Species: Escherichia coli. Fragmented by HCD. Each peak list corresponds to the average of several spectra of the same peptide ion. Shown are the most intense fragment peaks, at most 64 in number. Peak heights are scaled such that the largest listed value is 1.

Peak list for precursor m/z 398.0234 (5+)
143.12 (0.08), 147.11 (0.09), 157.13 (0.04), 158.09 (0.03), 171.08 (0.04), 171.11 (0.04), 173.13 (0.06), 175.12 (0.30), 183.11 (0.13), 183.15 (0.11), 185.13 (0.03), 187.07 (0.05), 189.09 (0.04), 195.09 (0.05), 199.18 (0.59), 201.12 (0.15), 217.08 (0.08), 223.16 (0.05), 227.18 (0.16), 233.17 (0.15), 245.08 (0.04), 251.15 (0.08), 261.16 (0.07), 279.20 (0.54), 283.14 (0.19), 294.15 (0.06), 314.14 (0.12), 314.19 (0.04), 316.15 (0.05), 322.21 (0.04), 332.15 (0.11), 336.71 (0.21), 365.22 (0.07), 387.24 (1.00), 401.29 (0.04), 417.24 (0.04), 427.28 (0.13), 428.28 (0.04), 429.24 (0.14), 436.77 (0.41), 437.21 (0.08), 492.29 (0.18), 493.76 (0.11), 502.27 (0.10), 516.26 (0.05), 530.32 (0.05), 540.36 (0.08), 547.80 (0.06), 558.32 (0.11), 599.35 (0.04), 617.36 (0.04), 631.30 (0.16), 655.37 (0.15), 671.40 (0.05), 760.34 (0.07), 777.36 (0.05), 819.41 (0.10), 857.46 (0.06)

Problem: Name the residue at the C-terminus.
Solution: Arginine, i.e. R.

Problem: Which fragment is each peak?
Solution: 143.12 -> internal-IG-CO, 157.13 -> internal-IA-CO, 158.09 -> y_1-NH3, 171.11 -> internal-IG, 173.13 -> internal-VT-CO, 175.12 -> y_1, 183.11 -> internal-VT-H2O, 185.13 -> internal-IA, 187.07 -> internal-AD, 189.09 -> internal-TD-CO, 195.09 -> internal-GH, 199.18 -> a_2, 201.12 -> internal-VT, 217.08 -> internal-TD, 223.16 -> internal-HI-CO, 227.18 -> b_2, 245.08 -> internal-DE, 251.15 -> internal-HI, 279.20 -> y_4²⁺, 314.19 -> y_2-NH3, 316.15 -> internal-VTD, 332.15 -> internal-GHH, 336.71 -> y_5²⁺, 387.24 -> y_6²⁺, 427.28 -> y_3-NH3, 428.28 -> y_3-NH3 13C, 429.24 -> b_8²⁺, 436.77 -> y_7²⁺, 437.21 -> internal-HIAD, 492.29 -> y_8-NH3²⁺, 493.76 -> b_9²⁺, 530.32 -> a_5, 540.36 -> y_4-NH3, 558.32 -> b_5, 671.40 -> b_6, 857.46 -> b_8

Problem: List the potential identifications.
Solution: LIGHHIADEQVTDILRR
Probability: 99%

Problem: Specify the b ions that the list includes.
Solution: b2, b5, b6, b8 and b9.

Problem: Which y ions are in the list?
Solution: y1, y4, y5, y6 and y7.